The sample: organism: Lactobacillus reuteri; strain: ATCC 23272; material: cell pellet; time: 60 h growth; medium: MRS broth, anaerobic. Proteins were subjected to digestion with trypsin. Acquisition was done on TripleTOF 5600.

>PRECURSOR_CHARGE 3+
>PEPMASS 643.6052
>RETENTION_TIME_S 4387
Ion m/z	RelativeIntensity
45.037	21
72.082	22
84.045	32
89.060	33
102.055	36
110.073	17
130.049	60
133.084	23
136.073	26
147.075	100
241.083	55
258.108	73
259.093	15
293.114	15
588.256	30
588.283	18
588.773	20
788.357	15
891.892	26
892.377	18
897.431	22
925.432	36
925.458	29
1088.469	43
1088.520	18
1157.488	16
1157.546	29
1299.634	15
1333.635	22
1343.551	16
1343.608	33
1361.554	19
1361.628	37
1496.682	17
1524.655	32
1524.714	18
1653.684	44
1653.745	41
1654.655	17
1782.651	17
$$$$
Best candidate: TDRPGNFHYSWYEEQ
Conf.: 99%
Mods: none | Explained intensity: 59% | Bond coverage: 8 of 14 | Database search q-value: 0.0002 | From protein: 6-phosphogluconate dehydrogenase, decarboxylating (Lreu_1766, A5VMD1) | Position in protein: 464-478 | Observed mass: 1927.794 Da | Stretches of unproven order: T1-F7
Identified fragments: 84.045 (immonium E-H2O) | 102.055 (immonium E) | 110.073 (immonium H) | 130.049 (y1-NH3) | 136.073 (immonium Y) | 147.075 (y1) | 258.108 (y2-H2O) | 259.093 (y2-NH3) | 293.114 (YE internal) | 588.256 (b10 2+) | 788.357 (b7) | 891.892 (b14 2+) | 897.431 (a8) | 925.432 (b8) | 1088.469 (b9) | 1157.488 (b10-H2O) | 1343.608 (b11-H2O) | 1361.554 (b11) | 1524.655 (b12) | 1653.684 (b13)